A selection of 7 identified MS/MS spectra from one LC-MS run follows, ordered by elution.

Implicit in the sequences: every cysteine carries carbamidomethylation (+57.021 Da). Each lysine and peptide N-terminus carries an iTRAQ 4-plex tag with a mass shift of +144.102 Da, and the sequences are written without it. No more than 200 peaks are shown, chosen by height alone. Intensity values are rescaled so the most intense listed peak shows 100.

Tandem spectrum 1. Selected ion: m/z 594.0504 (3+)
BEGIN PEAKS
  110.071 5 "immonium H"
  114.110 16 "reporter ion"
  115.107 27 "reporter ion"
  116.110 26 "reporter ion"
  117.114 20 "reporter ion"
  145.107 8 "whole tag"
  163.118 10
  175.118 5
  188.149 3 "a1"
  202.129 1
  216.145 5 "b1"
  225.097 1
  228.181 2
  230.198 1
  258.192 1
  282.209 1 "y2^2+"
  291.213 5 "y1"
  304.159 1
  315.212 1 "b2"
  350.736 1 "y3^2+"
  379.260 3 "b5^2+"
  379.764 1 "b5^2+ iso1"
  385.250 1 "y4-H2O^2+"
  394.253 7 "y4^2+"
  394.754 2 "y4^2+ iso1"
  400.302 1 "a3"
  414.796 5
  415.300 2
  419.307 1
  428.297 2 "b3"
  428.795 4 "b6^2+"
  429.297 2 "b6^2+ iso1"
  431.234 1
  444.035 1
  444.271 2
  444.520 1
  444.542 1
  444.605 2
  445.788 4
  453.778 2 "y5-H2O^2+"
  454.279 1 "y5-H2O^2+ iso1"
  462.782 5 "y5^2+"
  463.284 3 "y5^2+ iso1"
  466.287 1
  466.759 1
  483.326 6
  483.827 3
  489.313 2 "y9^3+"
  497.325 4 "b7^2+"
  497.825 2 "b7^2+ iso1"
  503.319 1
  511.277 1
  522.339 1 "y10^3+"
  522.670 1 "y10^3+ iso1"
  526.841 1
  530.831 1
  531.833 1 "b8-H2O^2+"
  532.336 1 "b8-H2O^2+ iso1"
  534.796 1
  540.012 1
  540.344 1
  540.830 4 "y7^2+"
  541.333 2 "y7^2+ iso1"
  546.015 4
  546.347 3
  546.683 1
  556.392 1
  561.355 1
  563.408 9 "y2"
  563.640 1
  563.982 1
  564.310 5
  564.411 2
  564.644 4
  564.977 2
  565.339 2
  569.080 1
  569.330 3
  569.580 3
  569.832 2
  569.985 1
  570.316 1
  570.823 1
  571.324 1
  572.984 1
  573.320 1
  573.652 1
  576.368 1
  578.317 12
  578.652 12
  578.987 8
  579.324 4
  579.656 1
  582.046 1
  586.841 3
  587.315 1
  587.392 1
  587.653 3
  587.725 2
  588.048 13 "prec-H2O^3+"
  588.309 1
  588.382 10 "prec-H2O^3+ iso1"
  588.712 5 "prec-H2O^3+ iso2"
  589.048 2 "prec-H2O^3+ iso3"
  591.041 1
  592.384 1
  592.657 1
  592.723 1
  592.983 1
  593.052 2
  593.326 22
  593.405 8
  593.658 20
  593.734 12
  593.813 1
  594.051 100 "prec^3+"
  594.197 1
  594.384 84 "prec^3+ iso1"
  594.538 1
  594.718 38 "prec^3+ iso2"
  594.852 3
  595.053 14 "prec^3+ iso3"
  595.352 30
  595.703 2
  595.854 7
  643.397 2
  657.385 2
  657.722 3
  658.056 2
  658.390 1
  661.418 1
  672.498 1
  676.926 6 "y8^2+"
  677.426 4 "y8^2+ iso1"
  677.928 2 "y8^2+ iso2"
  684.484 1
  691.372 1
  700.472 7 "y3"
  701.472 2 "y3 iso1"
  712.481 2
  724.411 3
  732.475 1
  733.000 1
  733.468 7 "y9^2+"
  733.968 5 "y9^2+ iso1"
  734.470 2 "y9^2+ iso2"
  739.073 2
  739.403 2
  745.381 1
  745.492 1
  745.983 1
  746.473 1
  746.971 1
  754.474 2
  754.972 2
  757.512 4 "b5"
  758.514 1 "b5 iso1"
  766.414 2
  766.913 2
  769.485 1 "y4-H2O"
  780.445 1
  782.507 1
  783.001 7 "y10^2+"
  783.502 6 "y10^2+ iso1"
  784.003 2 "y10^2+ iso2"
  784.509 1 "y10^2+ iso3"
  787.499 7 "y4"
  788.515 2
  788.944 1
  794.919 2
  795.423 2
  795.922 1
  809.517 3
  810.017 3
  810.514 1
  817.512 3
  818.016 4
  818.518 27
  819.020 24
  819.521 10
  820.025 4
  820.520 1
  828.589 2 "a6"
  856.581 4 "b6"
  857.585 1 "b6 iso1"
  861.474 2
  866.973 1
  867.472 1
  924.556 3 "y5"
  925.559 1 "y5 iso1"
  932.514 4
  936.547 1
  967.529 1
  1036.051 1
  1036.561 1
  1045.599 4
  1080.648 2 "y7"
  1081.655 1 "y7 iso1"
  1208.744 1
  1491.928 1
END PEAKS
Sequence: AVLKGVHSHKK
Reliability: 99%
Other contenders: nothing close
Backbone bonds with an ion: 10 of 10
Taxon: Homo sapiens
Measured neutral mass: 1779.129 Da

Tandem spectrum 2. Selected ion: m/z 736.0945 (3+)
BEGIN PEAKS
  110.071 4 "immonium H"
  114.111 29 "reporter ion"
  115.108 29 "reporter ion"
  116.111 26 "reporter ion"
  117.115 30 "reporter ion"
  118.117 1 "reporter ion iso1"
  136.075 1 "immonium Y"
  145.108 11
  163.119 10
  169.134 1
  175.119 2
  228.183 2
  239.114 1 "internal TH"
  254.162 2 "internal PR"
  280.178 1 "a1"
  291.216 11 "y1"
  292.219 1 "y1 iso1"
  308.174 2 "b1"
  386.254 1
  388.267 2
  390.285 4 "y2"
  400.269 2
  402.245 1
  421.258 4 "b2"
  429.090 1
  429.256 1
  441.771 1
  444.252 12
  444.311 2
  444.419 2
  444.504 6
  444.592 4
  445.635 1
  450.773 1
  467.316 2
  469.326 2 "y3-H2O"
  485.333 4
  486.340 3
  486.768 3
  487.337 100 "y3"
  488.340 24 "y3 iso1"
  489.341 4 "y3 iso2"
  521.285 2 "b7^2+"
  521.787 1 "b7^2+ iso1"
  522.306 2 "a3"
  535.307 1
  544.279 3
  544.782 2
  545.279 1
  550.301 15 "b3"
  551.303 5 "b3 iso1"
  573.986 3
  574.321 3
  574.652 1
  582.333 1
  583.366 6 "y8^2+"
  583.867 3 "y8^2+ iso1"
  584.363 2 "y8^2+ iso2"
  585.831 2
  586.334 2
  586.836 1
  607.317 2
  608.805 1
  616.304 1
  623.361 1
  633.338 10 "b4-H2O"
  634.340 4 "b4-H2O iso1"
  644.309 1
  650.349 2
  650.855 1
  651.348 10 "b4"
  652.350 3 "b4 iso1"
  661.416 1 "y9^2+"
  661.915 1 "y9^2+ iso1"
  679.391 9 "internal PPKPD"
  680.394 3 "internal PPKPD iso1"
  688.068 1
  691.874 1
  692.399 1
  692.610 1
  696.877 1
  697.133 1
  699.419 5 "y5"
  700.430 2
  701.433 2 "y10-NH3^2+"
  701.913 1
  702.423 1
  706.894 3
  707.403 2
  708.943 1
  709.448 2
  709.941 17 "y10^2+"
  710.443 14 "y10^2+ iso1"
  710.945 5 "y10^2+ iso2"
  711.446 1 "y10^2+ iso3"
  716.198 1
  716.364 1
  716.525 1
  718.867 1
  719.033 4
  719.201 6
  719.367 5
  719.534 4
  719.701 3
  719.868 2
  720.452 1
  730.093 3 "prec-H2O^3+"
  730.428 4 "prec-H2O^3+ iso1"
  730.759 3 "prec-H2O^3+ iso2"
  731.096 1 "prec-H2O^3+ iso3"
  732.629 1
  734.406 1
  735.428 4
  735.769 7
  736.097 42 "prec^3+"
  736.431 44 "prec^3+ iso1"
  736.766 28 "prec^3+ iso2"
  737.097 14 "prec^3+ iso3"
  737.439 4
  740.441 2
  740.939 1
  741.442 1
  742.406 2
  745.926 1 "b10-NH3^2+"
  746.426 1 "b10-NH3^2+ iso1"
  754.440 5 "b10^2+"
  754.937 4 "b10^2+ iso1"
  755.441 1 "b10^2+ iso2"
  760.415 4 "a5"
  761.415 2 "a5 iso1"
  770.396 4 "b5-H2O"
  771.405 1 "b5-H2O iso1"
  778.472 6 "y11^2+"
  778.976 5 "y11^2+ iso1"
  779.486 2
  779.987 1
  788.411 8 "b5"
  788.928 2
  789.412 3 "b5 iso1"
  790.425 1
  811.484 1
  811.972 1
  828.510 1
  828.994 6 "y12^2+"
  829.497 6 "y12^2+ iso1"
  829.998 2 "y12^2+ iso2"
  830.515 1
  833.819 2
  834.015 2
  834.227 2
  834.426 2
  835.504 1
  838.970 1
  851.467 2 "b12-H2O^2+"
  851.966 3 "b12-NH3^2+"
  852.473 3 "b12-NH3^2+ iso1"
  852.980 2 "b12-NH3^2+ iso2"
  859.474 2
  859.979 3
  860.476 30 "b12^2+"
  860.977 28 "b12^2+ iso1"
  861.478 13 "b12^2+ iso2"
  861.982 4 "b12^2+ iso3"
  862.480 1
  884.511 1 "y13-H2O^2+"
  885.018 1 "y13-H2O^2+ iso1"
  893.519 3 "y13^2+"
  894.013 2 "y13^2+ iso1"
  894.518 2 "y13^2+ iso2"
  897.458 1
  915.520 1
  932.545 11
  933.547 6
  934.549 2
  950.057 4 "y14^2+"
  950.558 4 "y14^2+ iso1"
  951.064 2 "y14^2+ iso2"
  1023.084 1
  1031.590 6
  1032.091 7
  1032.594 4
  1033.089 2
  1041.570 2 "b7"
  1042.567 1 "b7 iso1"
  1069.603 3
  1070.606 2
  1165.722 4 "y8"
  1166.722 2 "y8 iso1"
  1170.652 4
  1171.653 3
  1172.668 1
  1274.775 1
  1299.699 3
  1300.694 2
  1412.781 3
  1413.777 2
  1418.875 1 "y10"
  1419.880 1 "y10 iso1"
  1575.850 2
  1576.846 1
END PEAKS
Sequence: YLETHPRPPKPDPVK
Reliability: 99%
Other contenders: nothing close
Backbone bonds with an ion: 11 of 14
Taxon: Homo sapiens
Measured neutral mass: 2205.262 Da

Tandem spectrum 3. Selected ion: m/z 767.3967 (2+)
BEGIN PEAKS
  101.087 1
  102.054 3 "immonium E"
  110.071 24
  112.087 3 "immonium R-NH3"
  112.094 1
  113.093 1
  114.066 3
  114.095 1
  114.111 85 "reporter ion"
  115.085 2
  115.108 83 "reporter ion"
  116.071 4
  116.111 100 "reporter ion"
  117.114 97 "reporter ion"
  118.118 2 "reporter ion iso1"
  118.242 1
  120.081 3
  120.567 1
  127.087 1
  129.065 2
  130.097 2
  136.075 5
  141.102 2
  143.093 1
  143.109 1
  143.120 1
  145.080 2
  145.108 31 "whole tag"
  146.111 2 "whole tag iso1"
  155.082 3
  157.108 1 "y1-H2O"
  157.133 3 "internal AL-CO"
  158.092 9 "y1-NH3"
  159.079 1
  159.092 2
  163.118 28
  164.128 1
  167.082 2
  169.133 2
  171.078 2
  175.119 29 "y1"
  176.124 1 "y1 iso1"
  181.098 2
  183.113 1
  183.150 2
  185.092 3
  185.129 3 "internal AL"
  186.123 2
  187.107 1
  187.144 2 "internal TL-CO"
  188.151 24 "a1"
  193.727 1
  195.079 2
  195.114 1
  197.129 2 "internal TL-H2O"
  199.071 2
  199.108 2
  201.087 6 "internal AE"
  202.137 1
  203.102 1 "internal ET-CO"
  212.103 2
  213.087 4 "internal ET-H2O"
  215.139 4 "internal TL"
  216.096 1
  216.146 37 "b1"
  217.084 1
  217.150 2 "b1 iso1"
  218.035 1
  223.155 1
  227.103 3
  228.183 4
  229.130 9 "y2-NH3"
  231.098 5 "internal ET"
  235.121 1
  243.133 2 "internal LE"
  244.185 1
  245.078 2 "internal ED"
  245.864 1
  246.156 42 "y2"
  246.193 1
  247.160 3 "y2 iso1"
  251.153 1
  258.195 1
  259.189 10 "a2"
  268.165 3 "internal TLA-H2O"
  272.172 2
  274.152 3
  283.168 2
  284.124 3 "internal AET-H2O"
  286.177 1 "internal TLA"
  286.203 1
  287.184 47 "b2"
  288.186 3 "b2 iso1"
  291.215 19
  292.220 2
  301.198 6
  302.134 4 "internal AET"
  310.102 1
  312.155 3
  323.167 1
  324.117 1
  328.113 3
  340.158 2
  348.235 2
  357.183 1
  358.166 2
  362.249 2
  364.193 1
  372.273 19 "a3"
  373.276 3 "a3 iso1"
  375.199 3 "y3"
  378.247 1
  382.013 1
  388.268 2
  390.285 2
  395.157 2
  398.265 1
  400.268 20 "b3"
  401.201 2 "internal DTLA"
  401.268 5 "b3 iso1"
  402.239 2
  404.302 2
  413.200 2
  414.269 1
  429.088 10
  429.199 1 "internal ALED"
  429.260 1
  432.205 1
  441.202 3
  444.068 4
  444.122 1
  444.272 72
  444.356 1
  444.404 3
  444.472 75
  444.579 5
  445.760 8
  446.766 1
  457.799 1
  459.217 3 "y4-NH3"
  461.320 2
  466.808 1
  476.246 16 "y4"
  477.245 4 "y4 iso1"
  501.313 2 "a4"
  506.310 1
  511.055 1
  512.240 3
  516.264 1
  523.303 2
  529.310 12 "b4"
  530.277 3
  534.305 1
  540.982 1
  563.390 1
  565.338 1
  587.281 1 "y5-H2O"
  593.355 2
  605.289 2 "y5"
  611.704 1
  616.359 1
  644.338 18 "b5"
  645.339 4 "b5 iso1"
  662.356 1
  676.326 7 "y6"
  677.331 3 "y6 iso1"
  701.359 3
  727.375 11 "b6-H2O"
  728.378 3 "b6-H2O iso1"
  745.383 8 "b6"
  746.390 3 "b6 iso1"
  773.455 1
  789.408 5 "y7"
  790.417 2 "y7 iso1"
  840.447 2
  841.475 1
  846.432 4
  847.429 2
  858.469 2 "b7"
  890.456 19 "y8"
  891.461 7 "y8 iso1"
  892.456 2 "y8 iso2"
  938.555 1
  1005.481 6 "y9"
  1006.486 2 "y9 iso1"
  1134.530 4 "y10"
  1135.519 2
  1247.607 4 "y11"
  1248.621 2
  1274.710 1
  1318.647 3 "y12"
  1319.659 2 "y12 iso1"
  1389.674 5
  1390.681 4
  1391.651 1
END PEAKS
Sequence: AALEDTLAETEAR
Reliability: 99%
Other contenders: nothing close
Backbone bonds with an ion: 12 of 12
Taxon: Homo sapiens
Measured neutral mass: 1532.779 Da

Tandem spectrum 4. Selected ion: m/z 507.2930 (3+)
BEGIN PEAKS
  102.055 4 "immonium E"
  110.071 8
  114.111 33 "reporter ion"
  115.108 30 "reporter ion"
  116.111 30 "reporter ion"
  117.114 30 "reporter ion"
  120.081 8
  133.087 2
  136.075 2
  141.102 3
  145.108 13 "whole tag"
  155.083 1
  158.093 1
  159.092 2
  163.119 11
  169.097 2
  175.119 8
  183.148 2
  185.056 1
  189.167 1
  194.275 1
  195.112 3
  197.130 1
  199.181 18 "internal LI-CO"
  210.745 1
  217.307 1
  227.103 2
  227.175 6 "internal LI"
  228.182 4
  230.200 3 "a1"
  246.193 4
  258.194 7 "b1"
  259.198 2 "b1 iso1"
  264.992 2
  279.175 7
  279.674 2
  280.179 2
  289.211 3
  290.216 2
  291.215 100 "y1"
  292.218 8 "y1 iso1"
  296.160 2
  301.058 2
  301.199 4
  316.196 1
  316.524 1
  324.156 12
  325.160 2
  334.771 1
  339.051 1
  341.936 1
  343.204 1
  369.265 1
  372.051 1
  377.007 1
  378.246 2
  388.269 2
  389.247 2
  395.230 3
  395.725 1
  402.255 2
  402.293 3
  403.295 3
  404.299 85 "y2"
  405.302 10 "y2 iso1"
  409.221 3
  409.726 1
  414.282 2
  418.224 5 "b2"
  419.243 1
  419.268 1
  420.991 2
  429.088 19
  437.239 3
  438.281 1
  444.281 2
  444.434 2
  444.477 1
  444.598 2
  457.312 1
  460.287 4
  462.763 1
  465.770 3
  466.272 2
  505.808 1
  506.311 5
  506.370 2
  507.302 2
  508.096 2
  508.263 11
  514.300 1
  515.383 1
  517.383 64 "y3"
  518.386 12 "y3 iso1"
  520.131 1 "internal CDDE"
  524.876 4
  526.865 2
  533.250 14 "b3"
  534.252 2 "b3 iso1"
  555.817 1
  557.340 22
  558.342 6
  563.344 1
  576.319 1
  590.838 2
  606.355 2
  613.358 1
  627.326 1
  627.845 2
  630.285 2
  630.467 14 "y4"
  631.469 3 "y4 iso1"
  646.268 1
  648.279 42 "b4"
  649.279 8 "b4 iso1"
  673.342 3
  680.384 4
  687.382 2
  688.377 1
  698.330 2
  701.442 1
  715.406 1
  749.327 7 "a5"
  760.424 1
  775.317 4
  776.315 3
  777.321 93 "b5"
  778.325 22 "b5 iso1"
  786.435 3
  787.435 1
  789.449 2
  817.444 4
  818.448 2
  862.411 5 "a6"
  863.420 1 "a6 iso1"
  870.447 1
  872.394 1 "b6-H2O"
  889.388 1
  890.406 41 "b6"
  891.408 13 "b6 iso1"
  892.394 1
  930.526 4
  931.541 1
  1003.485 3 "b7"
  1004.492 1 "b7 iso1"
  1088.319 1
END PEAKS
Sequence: ICDDELILIK
Reliability: 99%
Other contenders: nothing close
Backbone bonds with an ion: 9 of 9
Taxon: Homo sapiens
Measured neutral mass: 1518.857 Da

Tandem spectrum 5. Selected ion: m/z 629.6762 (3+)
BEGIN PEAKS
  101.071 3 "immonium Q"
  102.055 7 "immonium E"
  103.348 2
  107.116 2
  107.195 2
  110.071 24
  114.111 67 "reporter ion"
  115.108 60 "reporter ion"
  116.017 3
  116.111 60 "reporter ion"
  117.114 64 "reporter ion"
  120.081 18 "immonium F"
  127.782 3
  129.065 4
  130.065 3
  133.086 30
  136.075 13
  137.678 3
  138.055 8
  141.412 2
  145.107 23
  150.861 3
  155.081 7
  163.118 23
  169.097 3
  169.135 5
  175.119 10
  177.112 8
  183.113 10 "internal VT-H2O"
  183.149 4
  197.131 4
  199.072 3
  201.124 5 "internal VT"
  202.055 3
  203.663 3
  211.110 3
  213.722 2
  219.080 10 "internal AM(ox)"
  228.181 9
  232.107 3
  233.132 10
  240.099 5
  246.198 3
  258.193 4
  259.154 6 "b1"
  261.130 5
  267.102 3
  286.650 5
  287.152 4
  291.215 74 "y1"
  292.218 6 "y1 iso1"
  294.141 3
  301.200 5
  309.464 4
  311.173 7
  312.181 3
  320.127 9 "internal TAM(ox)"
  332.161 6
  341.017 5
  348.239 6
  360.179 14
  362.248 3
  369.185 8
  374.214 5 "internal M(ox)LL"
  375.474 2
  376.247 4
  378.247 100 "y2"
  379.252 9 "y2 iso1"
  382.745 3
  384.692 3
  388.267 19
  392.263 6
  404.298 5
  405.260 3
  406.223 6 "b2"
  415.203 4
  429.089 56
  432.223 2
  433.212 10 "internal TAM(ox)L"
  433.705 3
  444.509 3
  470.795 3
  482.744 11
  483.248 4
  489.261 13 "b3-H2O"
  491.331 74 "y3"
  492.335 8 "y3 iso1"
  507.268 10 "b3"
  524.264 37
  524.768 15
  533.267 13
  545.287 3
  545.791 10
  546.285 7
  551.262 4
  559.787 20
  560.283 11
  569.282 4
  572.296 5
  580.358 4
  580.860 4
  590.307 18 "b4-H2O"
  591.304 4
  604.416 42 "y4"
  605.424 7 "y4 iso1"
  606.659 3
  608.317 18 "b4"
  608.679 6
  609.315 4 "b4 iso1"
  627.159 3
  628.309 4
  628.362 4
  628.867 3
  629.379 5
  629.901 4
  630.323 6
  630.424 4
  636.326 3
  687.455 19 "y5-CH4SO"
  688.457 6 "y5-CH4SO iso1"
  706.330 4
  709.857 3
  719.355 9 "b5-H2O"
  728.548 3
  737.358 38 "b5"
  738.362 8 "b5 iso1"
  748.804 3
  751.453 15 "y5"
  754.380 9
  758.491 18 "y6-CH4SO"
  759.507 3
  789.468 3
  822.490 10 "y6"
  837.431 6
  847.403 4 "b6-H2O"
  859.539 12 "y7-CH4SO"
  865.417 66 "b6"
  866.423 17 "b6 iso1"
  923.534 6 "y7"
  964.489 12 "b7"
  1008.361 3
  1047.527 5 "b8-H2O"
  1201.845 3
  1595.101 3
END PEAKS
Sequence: NFTTEQVTAM(ox)LLSK
Reliability: 99%
Other contenders: nothing close
Backbone bonds with an ion: 13 of 13
Taxon: Homo sapiens
Measured neutral mass: 1886.007 Da

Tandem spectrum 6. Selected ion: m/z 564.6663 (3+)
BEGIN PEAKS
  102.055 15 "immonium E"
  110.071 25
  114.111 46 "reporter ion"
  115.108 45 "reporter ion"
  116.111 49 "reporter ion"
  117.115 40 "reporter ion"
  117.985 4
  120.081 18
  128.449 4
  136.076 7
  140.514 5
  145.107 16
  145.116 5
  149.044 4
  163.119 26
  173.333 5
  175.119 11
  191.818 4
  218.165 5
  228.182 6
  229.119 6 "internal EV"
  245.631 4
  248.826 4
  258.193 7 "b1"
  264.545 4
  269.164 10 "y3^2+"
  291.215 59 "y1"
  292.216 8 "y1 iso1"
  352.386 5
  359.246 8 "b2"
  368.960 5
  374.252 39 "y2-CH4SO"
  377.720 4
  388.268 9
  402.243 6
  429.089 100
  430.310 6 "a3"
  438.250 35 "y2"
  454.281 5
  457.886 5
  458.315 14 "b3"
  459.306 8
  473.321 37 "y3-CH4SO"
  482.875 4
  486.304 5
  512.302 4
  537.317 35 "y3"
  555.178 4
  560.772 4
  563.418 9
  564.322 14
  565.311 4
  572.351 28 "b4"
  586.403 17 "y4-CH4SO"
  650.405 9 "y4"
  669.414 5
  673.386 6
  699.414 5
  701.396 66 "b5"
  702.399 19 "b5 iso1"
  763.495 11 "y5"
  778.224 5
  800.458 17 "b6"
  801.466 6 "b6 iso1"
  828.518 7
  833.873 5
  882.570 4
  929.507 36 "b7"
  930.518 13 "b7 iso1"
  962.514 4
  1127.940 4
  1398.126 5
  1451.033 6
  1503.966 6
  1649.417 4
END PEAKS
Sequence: ITVNEVELLVM(ox)K
Reliability: 99%
Other contenders: nothing close
Backbone bonds with an ion: 11 of 11
Taxon: Homo sapiens
Measured neutral mass: 1690.977 Da

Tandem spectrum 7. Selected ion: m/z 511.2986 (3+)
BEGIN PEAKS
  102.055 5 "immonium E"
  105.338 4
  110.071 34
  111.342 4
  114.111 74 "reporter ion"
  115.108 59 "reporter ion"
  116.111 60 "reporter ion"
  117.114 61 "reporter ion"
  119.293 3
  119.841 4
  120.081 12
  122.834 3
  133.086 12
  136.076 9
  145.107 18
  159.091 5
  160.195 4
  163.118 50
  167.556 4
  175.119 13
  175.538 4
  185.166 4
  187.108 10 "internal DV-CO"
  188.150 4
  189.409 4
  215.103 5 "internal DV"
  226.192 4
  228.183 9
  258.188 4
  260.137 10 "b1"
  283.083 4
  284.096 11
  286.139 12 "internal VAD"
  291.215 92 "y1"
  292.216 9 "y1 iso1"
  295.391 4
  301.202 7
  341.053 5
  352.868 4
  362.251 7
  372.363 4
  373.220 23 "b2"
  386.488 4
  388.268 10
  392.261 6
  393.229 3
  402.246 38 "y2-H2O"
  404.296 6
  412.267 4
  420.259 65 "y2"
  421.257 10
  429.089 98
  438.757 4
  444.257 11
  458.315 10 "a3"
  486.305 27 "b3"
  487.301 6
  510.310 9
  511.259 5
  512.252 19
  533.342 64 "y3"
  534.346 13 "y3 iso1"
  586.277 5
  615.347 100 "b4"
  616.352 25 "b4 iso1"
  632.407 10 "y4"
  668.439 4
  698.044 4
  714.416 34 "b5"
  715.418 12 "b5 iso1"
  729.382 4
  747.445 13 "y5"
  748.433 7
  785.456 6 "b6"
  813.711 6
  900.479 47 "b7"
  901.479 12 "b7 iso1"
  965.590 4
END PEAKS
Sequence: DLLEVADVLEK
Reliability: 99%
Other contenders: nothing close
Backbone bonds with an ion: 10 of 10
Taxon: Homo sapiens
Measured neutral mass: 1530.874 Da

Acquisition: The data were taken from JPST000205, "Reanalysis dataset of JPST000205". Organism of origin: Homo sapiens. Sample conditions: strain: HCT116; material: cells; health: colorectal cancer; itraq mix: metastatic clone (116, 117) vs non-metastatic parent clone (114, 115). The digest was prepared with trypsin. Instrument used: LTQ Orbitrap Velos.